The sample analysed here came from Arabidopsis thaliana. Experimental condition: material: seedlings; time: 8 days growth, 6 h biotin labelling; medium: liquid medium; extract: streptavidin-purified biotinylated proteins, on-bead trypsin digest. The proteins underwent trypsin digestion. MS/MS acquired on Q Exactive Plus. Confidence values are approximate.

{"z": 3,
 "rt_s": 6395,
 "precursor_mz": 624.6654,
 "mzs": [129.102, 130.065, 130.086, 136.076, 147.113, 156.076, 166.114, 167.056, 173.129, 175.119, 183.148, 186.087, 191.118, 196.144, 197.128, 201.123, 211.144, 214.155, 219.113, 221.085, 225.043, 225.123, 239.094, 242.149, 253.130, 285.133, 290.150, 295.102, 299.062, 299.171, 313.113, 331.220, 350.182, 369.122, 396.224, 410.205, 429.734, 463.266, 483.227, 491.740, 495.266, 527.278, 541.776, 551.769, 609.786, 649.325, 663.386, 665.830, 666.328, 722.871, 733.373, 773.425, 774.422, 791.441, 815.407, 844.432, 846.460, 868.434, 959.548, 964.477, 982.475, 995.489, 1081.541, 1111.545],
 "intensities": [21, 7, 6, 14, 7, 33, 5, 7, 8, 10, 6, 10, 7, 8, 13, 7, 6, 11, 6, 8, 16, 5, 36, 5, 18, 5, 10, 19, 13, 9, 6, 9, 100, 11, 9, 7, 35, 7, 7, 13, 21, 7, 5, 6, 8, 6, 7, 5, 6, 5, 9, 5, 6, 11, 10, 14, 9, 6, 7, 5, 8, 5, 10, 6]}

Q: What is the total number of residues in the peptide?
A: Length: 17 residues.

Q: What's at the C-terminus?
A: Histidine (H).

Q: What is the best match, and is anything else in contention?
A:
#1 KASAHPFENVQSLLPPH, secure, 99%

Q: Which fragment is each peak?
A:
  350.182 y(3)
  156.076 y(1)
  495.266 b(5)
  253.130 y(2)
  491.740 b(9)^2
  791.441 y(7)
  1081.541 b(10)
  396.224 y(7)^2
  982.475 b(9)
  663.386 y(6)
  463.266 y(4)
  483.227 b(9)-17^2
  774.422 y(7)-17
  868.434 b(8)
  773.425 y(7)-18

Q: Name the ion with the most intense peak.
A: m/z 350.182 is identified as y(3), representing the last 3 residues (PPH), charge 1+.